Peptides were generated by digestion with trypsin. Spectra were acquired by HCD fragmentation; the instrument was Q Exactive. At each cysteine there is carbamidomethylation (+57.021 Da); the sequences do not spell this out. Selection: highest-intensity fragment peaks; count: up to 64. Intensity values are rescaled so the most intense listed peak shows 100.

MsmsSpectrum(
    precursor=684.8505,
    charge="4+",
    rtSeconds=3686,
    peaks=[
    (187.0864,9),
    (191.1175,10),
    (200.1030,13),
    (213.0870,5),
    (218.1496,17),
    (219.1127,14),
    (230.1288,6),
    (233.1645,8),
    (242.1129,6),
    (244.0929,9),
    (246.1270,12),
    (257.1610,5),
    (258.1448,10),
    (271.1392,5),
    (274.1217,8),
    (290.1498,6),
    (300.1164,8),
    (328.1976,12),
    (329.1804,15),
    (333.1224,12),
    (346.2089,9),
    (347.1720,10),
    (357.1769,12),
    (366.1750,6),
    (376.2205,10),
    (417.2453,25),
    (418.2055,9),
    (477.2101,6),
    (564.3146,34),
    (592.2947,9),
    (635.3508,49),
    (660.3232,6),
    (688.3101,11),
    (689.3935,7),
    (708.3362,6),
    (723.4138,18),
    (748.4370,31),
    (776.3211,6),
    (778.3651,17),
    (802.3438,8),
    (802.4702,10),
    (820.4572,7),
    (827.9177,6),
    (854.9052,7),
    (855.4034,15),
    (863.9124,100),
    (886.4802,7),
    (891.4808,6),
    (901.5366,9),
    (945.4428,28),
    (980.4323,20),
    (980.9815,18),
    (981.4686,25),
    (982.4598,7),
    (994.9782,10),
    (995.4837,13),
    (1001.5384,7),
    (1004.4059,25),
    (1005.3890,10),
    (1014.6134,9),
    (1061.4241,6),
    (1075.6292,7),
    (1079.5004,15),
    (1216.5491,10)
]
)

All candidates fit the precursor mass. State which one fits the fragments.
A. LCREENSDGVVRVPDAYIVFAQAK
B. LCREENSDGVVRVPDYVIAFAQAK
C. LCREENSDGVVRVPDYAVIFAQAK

Option B, LCREENSDGVVRVPDYVIAFAQAK. Matching the b and y ions to the spectrum gives 12 for A, 15 for B and 13 for C.

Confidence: 99%
Annotation:
191.1175	internal-AF-CO
200.1030	internal-AQ
213.0870	internal-PD
218.1496	y2
219.1127	internal-AF
244.0929	internal-EN
246.1270	a2
271.1392	internal-AQA
274.1217	b2
290.1498	internal-AFA
328.1976	y3-H2O
329.1804	y3-NH3
346.2089	y3
347.1720	internal-FAQ
417.2453	y4
418.2055	internal-AFAQ
564.3146	y5
635.3508	y6
688.3101	b5
708.3362	b12²⁺
748.4370	y7
802.3438	b6
854.9052	b15-H2O²⁺
855.4034	b15-NH3²⁺
863.9124	b15²⁺
945.4428	b16²⁺
994.9782	b17²⁺
995.4837	b17²⁺ 13C
1004.4059	b8
1061.4241	b9
Looks chimeric with: TACLSNEEFIQDLHVSDWSETQK (4+), giving b3 333.1224, y3 376.2205, y5 592.2947, b7 776.3211, y8 980.4323, y9 1079.5004